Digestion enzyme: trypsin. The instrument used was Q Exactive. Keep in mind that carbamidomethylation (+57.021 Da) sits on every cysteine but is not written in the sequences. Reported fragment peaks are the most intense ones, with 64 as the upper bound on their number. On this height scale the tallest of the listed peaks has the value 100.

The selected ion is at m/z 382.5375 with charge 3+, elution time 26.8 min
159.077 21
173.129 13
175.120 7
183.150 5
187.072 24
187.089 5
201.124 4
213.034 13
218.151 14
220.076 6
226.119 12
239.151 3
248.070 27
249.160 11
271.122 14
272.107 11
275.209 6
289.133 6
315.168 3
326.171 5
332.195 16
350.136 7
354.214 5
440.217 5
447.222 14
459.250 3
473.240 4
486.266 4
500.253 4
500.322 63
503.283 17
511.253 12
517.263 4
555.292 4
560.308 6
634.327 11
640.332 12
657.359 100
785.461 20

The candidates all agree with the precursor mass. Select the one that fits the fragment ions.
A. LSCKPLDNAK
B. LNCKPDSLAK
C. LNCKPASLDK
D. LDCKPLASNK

A
The b and y ion matches total 9 for A, 2 for B, 1 for C and 2 for D.

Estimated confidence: 0.99
Peak annotations:
* 173.13 = a2
* 201.12 = b2
* 218.15 = y2
* 315.17 = y3-NH3
* 326.17 = internal-PLD
* 332.20 = y3
* 440.22 = internal-PLDN
* 447.22 = y4
* 473.24 = y8 2+
* 500.25 = b9 2+
* 511.25 = internal-PLDNA
* 560.31 = y5
* 640.33 = y6-NH3
* 657.36 = y6
* 785.46 = y7